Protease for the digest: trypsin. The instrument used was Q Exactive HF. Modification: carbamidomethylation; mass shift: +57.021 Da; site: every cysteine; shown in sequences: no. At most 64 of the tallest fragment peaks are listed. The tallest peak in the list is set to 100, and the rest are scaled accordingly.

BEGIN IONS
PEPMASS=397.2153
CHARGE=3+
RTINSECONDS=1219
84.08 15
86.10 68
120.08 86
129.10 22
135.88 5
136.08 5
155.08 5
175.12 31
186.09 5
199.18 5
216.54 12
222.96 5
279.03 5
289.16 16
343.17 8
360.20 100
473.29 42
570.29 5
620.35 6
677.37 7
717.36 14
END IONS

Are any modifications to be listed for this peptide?
No.

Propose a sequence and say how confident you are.
1. AKDTPGFIANR: secure

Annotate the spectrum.
84.08 is K-17 immonium, 86.10 is L/I immonium, 120.08 is F immonium, 155.08 is internal PG, 175.12 is y1, 186.09 is internal AN, 289.16 is y2, 343.17 is y3-17, 360.20 is y3, 473.29 is y4, 570.29 is b6, 620.35 is y5, 677.37 is y6, 717.36 is b7

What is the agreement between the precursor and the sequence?
We calculate m/z 397.2157, so the error is -0.9 ppm.